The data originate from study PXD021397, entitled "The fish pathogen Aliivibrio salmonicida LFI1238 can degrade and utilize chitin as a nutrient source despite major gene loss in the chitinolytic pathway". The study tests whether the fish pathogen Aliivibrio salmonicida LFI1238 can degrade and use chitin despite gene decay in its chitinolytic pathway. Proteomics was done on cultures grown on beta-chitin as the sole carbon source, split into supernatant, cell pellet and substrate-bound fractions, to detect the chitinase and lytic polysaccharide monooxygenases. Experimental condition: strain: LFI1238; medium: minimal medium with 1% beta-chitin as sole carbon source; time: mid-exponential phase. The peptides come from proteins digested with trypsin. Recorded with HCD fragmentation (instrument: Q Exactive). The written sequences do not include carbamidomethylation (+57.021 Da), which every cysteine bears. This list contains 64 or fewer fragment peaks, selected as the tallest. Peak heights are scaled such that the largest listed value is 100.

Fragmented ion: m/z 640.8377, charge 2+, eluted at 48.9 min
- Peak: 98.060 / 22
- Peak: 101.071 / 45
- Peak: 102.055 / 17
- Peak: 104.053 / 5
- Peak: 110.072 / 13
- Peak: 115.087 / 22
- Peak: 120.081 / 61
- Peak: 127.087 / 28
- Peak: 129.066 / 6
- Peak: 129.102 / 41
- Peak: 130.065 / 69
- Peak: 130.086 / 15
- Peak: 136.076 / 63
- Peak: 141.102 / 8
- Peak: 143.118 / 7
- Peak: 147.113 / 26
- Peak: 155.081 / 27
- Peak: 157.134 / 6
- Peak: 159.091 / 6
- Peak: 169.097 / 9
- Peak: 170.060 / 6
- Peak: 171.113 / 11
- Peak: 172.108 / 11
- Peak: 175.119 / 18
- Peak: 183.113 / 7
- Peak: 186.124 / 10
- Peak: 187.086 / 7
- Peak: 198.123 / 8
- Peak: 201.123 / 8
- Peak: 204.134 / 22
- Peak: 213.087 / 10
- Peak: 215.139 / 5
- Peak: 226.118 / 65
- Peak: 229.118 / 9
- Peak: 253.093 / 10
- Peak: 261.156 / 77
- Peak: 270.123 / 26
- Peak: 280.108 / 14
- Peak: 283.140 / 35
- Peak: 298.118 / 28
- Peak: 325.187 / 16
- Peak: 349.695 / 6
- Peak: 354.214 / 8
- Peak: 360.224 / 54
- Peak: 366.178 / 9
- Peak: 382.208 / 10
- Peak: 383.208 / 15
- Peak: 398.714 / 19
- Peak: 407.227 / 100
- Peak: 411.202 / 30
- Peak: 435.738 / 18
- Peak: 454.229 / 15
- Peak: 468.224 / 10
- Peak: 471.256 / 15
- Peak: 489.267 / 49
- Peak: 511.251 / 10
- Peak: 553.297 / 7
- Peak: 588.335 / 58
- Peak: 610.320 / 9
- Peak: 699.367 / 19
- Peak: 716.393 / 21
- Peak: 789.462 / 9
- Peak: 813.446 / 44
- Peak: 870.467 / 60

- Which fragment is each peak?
  407.227: y8++
261.156: y3+
226.118: PQ internal
870.467: y9+
588.335: y6+
360.224: y4+
489.267: y5+
101.071: immonium Q
813.446: y8+
129.102: y1-H2O+
283.140: GPQ internal
411.202: b3+
298.118: b2+
127.087: GP-CO internal
155.081: GP internal
270.123: a2+
147.113: y1+
204.134: y2+
716.393: y7+
699.367: y7-NH3+
398.714: y8-NH3++
435.738: y9++
102.055: immonium E
325.187: PQV internal
383.208: a3+
471.256: y5-H2O+
130.086: y1-NH3+
454.229: PQVE internal
280.108: b2-H2O+
171.113: LG internal
468.224: b4+
382.208: GPQV internal
186.124: y2-H2O+
610.320: PQVEVG internal
229.118: VE internal
201.123: VE-CO internal
198.123: PQ-CO internal
143.118: LG-CO internal
553.297: PQVEV internal
159.091: immonium W
349.695: y7-H2O++

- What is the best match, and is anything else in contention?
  {"(-17.03)-QWLGPQVEVGGK": "firm"}

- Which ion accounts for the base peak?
  Peak at m/z 407.227, assigned y8++: the last 8 residues (PQVEVGGK), charge 2+.

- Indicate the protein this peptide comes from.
  Exported protein (VSAL_I2039, B6EHR2), residues 122 to 133.